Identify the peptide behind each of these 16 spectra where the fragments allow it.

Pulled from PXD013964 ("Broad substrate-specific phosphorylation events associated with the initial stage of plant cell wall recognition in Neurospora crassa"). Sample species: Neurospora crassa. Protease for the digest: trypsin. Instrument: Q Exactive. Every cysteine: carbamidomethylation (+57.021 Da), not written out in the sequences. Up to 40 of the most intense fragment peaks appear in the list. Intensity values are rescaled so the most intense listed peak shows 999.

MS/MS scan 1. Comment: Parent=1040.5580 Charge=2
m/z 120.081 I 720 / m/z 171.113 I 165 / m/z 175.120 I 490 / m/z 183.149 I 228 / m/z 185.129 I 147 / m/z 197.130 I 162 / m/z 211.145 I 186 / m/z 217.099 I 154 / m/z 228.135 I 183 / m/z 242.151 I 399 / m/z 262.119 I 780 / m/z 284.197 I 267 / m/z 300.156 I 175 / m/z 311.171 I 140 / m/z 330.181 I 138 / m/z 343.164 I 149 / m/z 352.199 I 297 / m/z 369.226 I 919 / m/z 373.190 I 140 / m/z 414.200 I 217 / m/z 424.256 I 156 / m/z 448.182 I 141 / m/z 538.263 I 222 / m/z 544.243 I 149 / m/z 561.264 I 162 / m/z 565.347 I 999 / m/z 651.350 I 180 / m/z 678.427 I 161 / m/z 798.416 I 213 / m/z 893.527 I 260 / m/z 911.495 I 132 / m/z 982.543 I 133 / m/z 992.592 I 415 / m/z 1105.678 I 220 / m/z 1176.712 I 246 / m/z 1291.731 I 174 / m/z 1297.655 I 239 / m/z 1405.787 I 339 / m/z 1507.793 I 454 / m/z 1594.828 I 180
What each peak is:
mz,ion
175.120,y1 +R
538.263,y4 +AYE
651.350,y5 +L
798.416,y6 +F
911.495,y7 +L
982.543,y8 +A
1297.655,y11 +SNN
1507.793,y13 +PL
1594.828,y14 +S
171.113,b2 +IG
284.197,b3 +I
242.151,GIA internal
373.190,GIAM internal
120.081,immonium F
Best candidate: IGIAMSPLSNNALFLAYER (confidence 0.90)
Theoretical neutral mass: 2079.0823 Da; Precursor error: +9.2 ppm; Bond coverage: 11 of 18; Residues whose order the peaks leave open: I1-G2, A4-M5, P7-L8, S9-N11, A16-E18
Probably co-isolated: FNIDAINDAIVNTIPVPPR, 2+, precursor 1040.07. Ions: b2 262.119, y3 369.226, b5 561.264, y5 565.347, y6 678.427, y8 893.527, y9 992.592, y10 1105.678, y11 1176.712, y12 1291.731, y13 1405.787

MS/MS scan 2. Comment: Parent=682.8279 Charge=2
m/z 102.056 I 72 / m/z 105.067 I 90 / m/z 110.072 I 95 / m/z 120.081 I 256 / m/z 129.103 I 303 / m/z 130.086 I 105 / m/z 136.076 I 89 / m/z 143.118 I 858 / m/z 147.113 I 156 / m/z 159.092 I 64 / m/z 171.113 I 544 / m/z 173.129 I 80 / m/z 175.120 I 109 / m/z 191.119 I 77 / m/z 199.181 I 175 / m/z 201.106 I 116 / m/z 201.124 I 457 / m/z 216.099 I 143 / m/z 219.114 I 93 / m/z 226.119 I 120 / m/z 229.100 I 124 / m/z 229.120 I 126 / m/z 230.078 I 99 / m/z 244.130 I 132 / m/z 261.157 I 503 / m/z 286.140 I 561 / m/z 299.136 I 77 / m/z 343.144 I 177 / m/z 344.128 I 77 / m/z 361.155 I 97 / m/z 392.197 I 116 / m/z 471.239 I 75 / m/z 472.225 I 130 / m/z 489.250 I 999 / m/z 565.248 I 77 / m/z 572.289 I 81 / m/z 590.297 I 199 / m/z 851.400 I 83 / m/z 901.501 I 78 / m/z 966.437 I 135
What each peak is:
mz,ion
147.113,y1 +K
261.157,y2 +N
392.197,y3 +M
489.250,y4 +P
590.297,y5 +T
966.437,y8 +DNF
171.113,b2 +GL
286.140,b3 +D
129.103,y1-H2O
130.086,y1-NH3
244.130,y2-NH3
471.239,y4-H2O
472.225,y4-NH3
572.289,y5-H2O
143.118,a2
201.106,PM-CO internal
201.124,LD-CO internal
229.100,PM internal
229.120,LD internal
230.078,DN internal
343.144,PMN internal
120.081,immonium F
Best candidate: GLDIDNFTPMNK (confidence 0.99)
Theoretical neutral mass: 1363.6442 Da; Precursor error: -2.2 ppm; Bond coverage: 8 of 11; Residues whose order the peaks leave open: G1-L2, D5-F7

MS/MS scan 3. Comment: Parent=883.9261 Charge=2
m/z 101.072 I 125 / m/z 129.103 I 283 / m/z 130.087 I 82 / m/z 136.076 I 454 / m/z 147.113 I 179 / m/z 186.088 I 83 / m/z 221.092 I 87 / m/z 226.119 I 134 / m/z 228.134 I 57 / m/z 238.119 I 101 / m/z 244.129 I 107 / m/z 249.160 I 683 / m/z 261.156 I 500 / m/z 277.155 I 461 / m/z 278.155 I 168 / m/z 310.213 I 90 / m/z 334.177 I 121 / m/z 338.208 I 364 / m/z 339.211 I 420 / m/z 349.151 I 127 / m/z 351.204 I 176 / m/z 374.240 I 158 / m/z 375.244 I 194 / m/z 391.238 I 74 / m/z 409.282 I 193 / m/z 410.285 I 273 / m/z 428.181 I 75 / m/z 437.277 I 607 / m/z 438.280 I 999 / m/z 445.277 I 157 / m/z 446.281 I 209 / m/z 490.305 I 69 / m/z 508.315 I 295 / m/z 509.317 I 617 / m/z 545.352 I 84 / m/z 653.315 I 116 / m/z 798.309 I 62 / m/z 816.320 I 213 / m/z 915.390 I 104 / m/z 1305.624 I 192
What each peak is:
mz,ion
147.113,y1 +K
278.155,y2 +M
391.238,y3 +L
490.305,y4 +V
1305.624,y12
653.315,y12^2
277.155,b2 +IY
334.177,b3 +G
129.103,y1-H2O
130.087,y1-NH3
249.160,a2
349.151,YGQ internal
428.181,PGGSE internal
101.072,immonium Q
136.076,immonium Y
Best candidate: IYGQPGGSECLDVLMK (confidence 0.90)
Theoretical neutral mass: 1765.8379 Da; Precursor error: -0.1 ppm; Bond coverage: 7 of 15; Residues whose order the peaks leave open: I1-Y2, P5-D12

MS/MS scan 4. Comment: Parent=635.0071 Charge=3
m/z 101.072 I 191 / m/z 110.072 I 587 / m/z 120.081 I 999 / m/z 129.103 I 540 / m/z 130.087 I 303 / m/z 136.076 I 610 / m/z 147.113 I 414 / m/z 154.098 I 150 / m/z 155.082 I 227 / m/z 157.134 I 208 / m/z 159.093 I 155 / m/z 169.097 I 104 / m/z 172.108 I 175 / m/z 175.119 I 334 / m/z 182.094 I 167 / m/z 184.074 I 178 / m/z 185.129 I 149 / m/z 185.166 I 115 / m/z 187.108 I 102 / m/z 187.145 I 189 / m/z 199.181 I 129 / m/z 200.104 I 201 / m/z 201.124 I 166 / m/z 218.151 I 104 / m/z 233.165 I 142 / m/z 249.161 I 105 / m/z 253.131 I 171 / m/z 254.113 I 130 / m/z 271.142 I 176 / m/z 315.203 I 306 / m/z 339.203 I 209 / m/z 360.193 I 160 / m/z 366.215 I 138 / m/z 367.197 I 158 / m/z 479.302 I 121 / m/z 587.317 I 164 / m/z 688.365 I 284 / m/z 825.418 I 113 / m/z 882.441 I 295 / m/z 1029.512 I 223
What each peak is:
mz,ion
147.113,y1 +K
218.151,y2 +A
315.203,y3 +P
587.317,y7
688.365,y8 +T
825.418,y9 +H
882.441,y10 +G
1029.512,y11 +F
200.104,b2 +QA
271.142,b3 +A
129.103,y1-H2O
130.087,y1-NH3
201.124,y2-NH3
182.094,b2-H2O
253.131,b3-H2O
254.113,b3-NH3
366.215,b4-H2O
367.197,b4-NH3
479.302,b5-H2O
101.072,a1
172.108,a2
157.134,AL-CO internal
169.097,PA internal
185.129,AL internal
110.072,immonium H
120.081,immonium F
136.076,immonium Y
Best candidate: QAALLYTLFGHTGGASPAK (confidence 0.99)
Theoretical neutral mass: 1901.9999 Da; Precursor error: -0.3 ppm; Bond coverage: 10 of 18; Residues whose order the peaks leave open: Q1-A2, L4-L8, G13-S16

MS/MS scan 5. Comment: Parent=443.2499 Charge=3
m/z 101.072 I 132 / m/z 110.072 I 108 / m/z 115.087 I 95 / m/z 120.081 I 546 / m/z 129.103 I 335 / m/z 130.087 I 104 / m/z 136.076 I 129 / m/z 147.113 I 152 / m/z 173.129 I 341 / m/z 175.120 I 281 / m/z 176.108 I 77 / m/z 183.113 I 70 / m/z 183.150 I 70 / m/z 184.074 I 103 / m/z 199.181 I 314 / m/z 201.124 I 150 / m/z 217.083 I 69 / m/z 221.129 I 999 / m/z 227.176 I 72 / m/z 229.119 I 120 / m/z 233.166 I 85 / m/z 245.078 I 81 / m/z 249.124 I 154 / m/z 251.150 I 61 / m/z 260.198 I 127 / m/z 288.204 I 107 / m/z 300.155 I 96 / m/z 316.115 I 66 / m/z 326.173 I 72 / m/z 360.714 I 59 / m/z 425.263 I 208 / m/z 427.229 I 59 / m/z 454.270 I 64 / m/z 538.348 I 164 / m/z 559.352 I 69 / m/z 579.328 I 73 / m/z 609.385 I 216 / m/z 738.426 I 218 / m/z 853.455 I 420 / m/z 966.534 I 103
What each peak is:
mz,ion
175.120,y1 +R
288.204,y2 +L
425.263,y3 +H
538.348,y4 +L
609.385,y5 +A
738.426,y6 +E
853.455,y7 +D
427.229,y7^2
966.534,y8 +L
249.124,b2 +TF
360.714,y6-H2O^2
221.129,a2
199.181,LL-CO internal
201.124,LD-CO internal
217.083,DE-CO internal
227.176,LL internal
229.119,LD internal
245.078,DE internal
251.150,LH internal
316.115,DEA internal
110.072,immonium H
120.081,immonium F
Best candidate: TFLLDEALHLR (confidence 0.99)
Theoretical neutral mass: 1326.7296 Da; Precursor error: -1.3 ppm; Bond coverage: 9 of 10; Residues whose order the peaks leave open: T1-F2

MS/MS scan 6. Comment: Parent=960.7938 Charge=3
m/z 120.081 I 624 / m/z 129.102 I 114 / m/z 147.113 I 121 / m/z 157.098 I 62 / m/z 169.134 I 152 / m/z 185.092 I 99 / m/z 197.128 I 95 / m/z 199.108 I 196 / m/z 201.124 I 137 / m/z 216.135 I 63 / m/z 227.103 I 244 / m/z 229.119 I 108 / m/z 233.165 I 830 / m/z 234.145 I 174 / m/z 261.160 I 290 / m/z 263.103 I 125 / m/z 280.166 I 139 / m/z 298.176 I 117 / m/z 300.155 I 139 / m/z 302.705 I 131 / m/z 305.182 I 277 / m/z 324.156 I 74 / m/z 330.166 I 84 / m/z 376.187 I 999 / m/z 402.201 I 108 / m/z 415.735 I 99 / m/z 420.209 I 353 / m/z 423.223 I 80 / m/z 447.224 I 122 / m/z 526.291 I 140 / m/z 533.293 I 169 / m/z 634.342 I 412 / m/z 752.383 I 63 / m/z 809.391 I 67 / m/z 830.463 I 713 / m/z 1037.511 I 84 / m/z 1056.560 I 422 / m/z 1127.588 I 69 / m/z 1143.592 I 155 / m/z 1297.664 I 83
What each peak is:
mz,ion
147.113,y1 +K
234.145,y2 +S
305.182,y3 +A
420.209,y4 +D
533.293,y5 +I
634.342,y6 +T
830.463,y8 +PV
415.735,y8^2
1143.592,y11 +SPE
261.160,b2 +IF
376.187,b3 +D
1127.588,b10
129.102,y1-H2O
216.135,y2-H2O
402.201,y4-H2O
1297.664,b12-H3PO4
233.165,a2
157.098,PS-CO internal
169.134,PV-CO internal
185.092,PS internal
197.128,PV internal
199.108,PE-CO internal
201.124,VT internal
227.103,PE internal
229.119,DL internal
263.103,FD internal
280.166,PVT-H2O internal
298.176,PVT internal
300.155,DLA internal
324.156,PEP internal
330.166,TID internal
423.223,PEPV internal
447.224,FDLA internal
526.291,PVTID internal
120.081,immonium F
Best candidate: IFDLADQRPATS[Phospho]PSGTSPEPVTIDASK (confidence 0.70); alternatively IFDLADQRPATSPS[Phospho]GTSPEPVTIDASK (confidence 0.10); alternatively IFDLADQRPAT[Phospho]SPSGTSPEPVTIDASK (confidence 0.10)

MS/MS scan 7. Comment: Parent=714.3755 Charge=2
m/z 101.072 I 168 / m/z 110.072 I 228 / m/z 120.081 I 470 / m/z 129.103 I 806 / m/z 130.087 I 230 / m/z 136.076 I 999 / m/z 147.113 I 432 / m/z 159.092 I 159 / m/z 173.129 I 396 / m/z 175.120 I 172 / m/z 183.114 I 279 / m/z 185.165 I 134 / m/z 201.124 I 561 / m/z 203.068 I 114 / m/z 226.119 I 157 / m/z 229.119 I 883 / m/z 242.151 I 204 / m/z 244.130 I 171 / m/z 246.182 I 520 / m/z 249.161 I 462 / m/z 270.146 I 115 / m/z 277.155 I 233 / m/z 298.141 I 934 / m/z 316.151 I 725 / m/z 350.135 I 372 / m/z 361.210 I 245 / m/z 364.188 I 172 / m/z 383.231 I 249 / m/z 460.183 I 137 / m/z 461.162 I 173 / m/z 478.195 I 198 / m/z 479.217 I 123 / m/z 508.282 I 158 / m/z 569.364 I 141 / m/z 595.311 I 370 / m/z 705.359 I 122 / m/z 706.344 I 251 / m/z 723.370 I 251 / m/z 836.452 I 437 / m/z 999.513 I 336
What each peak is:
mz,ion
147.113,y1 +K
246.182,y2 +V
361.210,y3 +D
508.282,y4 +F
595.311,y5 +S
723.370,y6 +Q
836.452,y7 +I
999.513,y8 +Y
229.119,b2 +LD
316.151,b3 +S
129.103,y1-H2O
130.087,y1-NH3
706.344,y6-NH3
298.141,b3-H2O
201.124,a2
203.068,DS internal
242.151,IQ internal
249.161,LY-CO internal
277.155,LY internal
350.135,SFD internal
364.188,SLY internal
478.195,QSFD internal
479.217,DSLY internal
101.072,immonium Q
120.081,immonium F
136.076,immonium Y
Best candidate: LDSLYIQSFDVK (confidence 0.99)
Theoretical neutral mass: 1426.7344 Da; Precursor error: +1.4 ppm; Bond coverage: 10 of 11; Residues whose order the peaks leave open: L1-D2

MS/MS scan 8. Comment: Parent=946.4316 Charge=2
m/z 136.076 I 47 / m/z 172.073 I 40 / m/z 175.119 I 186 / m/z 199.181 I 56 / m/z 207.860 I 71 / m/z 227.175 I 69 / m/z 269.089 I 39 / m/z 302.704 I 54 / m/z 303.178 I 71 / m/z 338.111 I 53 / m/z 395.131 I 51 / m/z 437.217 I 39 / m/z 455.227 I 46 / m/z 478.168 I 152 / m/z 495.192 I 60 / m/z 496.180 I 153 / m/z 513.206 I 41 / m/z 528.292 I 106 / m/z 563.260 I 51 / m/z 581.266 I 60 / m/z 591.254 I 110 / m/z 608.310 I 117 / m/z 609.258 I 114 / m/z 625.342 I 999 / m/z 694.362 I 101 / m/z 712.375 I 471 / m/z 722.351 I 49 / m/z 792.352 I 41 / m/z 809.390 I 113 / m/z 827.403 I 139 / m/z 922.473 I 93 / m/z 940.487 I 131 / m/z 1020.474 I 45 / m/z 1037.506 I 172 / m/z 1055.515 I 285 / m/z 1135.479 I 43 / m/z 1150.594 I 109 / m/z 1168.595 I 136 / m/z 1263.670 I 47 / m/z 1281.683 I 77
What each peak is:
mz,ion
175.119,y1 +R
303.178,y2 +Q
528.292,y4 +PQ
625.342,y5 +P
712.375,y6 +S
827.403,y7 +D
940.487,y8 +I
1055.515,y9 +D
1168.595,y10 +I
1281.683,y11 +L
172.073,b2 +GN
694.362,y6-H2O
809.390,y7-H2O
922.473,y8-H2O
1037.506,y9-H2O
1150.594,y10-H2O
1263.670,y11-H2O
269.089,b4-NH3
513.206,b7-H3PO4
199.181,LI-CO internal
227.175,LI internal
Best candidate: GNGGS[Phospho]GTLIDIDSPPQQR (confidence 0.65); alternatively GNGGSGT[Phospho]LIDIDSPPQQR (confidence 0.35)

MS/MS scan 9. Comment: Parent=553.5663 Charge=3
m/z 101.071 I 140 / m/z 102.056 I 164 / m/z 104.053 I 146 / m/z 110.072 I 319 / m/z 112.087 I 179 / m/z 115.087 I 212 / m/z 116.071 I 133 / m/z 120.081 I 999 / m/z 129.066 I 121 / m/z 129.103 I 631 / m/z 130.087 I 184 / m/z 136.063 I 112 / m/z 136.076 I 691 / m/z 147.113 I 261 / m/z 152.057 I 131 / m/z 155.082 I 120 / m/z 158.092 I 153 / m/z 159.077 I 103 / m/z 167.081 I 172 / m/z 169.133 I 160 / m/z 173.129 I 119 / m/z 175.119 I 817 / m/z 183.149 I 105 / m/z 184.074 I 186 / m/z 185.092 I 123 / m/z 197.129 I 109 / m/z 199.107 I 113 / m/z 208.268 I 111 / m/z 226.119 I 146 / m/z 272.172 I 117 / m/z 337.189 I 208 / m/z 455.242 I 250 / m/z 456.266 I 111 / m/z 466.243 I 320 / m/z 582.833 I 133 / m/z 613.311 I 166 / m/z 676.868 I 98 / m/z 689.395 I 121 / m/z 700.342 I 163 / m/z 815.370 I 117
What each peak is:
mz,ion
175.119,y1 +R
466.243,y4 +SGF
613.311,y5 +F
700.342,y6 +S
815.370,y7 +D
158.092,y1-NH3
101.071,a1
112.087,immonium R-NH3
120.081,immonium F
136.076,immonium Y
Best candidate: QAS[Phospho]INYSDSFSGFR (confidence 0.30); alternatively QASINY[Phospho]SDSFSGFR (confidence 0.30); alternatively QASINYS[Phospho]DSFSGFR (confidence 0.25)

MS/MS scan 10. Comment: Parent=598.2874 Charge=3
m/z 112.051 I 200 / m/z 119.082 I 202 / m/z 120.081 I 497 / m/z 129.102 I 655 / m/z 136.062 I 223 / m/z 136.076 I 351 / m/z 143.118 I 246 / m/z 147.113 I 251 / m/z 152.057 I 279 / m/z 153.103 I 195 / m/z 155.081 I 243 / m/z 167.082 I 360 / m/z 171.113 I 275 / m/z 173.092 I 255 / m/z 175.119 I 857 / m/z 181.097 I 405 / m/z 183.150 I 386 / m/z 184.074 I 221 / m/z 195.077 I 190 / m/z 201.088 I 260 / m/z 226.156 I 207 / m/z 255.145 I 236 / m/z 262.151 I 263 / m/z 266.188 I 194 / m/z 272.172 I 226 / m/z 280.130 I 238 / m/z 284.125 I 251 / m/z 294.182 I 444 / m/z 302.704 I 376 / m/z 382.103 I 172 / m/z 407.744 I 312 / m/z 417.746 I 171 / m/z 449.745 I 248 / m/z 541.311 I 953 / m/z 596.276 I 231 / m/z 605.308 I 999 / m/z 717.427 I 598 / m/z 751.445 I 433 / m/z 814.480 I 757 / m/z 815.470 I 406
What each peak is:
mz,ion
175.119,y1 +R
717.427,y7
814.480,y8 +P
407.744,y8^2
Best candidate: [Acetyl]-ATT[Phospho]PPTNSSPGGTITLR (confidence 0.25); alternatively [Acetyl]-ATTPPTNSS[Phospho]PGGTITLR (confidence 0.20); alternatively [Acetyl]-ATTPPTNS[Phospho]SPGGTITLR (confidence 0.05); alternatively [Acetyl]-AT[Phospho]TPPTNSSPGGTITLR (confidence 0.05)

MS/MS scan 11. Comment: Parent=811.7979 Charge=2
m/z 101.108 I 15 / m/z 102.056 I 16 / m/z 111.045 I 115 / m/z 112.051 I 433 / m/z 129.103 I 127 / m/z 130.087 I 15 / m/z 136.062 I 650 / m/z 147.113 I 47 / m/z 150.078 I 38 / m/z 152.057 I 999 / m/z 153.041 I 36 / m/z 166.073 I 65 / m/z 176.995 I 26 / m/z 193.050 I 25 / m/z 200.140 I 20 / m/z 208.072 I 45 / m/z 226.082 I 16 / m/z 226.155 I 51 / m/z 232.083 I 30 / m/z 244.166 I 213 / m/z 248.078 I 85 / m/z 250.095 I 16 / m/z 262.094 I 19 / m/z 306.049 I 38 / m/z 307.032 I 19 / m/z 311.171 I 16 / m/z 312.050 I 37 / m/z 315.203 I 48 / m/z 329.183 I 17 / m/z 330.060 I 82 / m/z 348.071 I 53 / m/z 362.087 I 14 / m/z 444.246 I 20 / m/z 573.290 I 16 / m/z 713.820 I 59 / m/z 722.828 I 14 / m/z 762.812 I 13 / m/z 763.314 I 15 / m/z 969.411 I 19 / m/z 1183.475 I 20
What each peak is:
mz,ion
147.113,y1 +K
244.166,y2 +P
315.203,y3 +A
444.246,y4 +E
573.290,y5 +E
200.140,b2 +KA
329.183,b3 +E
129.103,y1-H2O
130.087,y1-NH3
226.155,y2-H2O
311.171,b3-H2O
101.108,a1
762.812,prec-H3PO4^2
102.056,immonium E
763.314,prec-H3PO4^2 iso1
Best candidate: KAEES[Phospho]S[Phospho]EEEEAPK (confidence 0.90)
Theoretical neutral mass: 1621.5798 Da; Precursor error: +0.9 ppm; Bond coverage: 7 of 12; Residues whose order the peaks leave open: K1-A2, E4-E8

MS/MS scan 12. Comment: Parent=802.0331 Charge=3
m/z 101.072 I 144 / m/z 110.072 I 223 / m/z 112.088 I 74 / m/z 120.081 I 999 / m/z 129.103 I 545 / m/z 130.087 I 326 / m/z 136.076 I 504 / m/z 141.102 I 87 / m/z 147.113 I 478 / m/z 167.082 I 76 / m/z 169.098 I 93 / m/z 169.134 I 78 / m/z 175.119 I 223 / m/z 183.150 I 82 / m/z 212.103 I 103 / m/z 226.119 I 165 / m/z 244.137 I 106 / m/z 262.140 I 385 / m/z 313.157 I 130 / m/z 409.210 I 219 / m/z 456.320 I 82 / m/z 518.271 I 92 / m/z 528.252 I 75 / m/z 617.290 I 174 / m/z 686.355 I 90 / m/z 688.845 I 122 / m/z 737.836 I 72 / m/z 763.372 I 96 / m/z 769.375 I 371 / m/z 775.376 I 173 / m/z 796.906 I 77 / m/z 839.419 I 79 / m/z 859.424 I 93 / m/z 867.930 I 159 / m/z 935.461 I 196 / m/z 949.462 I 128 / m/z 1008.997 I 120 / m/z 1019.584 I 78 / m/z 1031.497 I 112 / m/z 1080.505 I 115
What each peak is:
mz,ion
147.113,y1 +K
262.140,y2 +D
409.210,y3 +F
244.137,b2 +RS
737.836,b13^2
129.103,y1-H2O
130.087,y1-NH3
775.376,y14-H2O^2
313.157,b3-H3PO4
528.252,b5-H3PO4
688.845,b13-H3PO4^2
839.419,b16-H3PO4^2
867.930,b17-H3PO4^2
949.462,b18-H3PO4^2
1080.505,b20-H3PO4^2
769.375,prec-H3PO4^3
212.103,PN internal
226.119,QP internal
101.072,immonium Q
112.088,immonium R-NH3
120.081,immonium F
136.076,immonium Y
Best candidate: RSS[Phospho]SQPNRPQQAGPFGGYFDK (confidence 0.40); alternatively RSSS[Phospho]QPNRPQQAGPFGGYFDK (confidence 0.30); alternatively RS[Phospho]SSQPNRPQQAGPFGGYFDK (confidence 0.15)

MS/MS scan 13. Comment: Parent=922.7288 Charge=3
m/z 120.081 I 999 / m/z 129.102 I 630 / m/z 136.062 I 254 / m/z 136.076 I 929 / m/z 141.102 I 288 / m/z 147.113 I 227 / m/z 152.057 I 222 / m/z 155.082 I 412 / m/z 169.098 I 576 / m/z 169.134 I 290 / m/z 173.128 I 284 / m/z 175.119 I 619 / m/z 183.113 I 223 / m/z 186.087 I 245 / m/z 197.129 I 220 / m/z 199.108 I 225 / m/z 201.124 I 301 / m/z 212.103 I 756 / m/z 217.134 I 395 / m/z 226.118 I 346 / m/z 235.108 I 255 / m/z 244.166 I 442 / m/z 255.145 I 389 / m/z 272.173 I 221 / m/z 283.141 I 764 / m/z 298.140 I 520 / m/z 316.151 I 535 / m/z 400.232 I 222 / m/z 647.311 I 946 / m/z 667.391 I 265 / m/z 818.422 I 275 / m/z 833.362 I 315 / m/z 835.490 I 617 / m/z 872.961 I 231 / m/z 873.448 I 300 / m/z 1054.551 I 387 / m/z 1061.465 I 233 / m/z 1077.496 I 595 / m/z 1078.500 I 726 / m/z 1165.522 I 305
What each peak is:
mz,ion
175.119,y1 +R
400.232,y3 +PQ
818.422,y7
1061.465,b9
647.311,y5-NH3
212.103,b4-NH3^2
136.076,immonium Y
Best candidate: RPEGYDDEVMVY[Phospho]EPTSPGYTPQR (confidence 0.30); alternatively RPEGYDDEVMVYEPTS[Phospho]PGYTPQR (confidence 0.20)

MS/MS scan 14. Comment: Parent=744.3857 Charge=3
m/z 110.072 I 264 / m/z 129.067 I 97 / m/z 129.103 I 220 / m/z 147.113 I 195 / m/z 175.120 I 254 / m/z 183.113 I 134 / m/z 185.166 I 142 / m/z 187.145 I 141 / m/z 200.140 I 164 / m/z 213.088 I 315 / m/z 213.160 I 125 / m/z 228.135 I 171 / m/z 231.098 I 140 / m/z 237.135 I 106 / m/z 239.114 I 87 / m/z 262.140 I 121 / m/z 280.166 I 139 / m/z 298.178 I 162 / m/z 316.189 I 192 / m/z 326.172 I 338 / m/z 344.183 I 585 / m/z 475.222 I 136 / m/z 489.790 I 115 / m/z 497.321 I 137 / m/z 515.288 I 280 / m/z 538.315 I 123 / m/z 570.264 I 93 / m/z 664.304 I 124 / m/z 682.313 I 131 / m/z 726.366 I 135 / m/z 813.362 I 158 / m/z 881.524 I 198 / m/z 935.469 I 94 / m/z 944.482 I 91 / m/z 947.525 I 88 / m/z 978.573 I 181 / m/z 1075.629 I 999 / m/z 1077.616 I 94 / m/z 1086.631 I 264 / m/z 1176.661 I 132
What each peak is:
mz,ion
147.113,y1 +K
497.321,y4 +PRP
881.524,y8
978.573,y9 +P
489.790,y9^2
1075.629,y10 +P
538.315,y10^2
1176.661,y11 +T
944.482,y18^2
231.098,b2 +[Acetyl]-ST
344.183,b3 +I
475.222,b4 +M
129.103,y1-H2O
213.088,b2-H2O
326.172,b3-H2O
316.189,a3
239.114,TH internal
280.166,TVP-H2O internal
298.178,TVP internal
110.072,immonium H
Best candidate: [Acetyl]-STIMASSPTHTPPPSTVPRPK (confidence 0.90)
Theoretical neutral mass: 2230.1416 Da; Precursor error: -2.8 ppm; Bond coverage: 9 of 20; Residues whose order the peaks leave open: S1-T2, A5-H10, P14-V17, P18-P20

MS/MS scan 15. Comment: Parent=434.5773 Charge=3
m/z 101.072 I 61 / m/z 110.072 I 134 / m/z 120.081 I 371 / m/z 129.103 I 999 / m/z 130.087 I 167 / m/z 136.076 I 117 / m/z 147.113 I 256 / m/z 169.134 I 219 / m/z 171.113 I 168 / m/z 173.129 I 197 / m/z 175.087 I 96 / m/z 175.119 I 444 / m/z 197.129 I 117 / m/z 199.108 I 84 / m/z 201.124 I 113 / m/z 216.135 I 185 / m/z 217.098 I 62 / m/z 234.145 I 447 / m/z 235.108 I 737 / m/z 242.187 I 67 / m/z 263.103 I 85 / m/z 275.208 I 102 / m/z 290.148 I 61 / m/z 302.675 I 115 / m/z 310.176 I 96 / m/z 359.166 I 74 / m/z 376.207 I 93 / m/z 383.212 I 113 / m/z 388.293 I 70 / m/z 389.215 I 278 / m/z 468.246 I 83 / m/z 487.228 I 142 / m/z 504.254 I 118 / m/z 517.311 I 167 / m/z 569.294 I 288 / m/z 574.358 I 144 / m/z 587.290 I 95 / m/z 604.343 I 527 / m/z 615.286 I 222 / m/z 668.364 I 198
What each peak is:
mz,ion
147.113,y1 +K
275.208,y2 +K
388.293,y3 +L
574.358,y5 +AD
359.166,b3 +SRD
487.228,b4 +Q
615.286,b5 +Q
129.103,y1-H2O
130.087,y1-NH3
587.290,a5
101.072,immonium Q
Best candidate: SRDQQIADLKK (confidence 0.99)
Theoretical neutral mass: 1300.7099 Da; Precursor error: +0.1 ppm; Bond coverage: 7 of 10; Residues whose order the peaks leave open: S1-D3, A7-D8

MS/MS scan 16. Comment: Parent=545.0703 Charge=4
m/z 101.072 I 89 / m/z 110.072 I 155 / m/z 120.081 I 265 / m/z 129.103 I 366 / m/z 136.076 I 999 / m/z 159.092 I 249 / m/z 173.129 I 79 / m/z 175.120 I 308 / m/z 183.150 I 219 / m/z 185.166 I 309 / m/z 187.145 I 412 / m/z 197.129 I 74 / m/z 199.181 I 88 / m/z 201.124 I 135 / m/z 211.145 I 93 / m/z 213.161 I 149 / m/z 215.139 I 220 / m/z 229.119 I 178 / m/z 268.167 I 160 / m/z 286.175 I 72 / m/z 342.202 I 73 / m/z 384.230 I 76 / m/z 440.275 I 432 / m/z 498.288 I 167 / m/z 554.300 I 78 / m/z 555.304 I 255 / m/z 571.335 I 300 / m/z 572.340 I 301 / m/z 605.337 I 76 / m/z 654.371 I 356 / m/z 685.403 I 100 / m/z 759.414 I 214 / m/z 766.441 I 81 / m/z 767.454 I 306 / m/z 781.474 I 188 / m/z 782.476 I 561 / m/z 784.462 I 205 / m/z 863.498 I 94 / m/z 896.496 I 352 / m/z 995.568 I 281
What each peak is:
mz,ion
175.120,y1 +R
440.275,y3 +HK
555.304,y4 +D
654.371,y5 +V
767.454,y6 +I
384.230,y6^2
896.496,y7 +E
995.568,y8 +V
498.288,y8^2
213.161,b2 +VL
784.462,b8
185.166,a2
268.167,LAT-H2O internal
286.175,LAT internal
342.202,IVE internal
110.072,immonium H
Best candidate: VLKLEGGSLATIVEIVDHKR (confidence 0.90)
Theoretical neutral mass: 2176.2580 Da; Precursor error: -2.7 ppm; Bond coverage: 9 of 19; Residues whose order the peaks leave open: V1-L2, K3-S8, L9-I12, H18-K19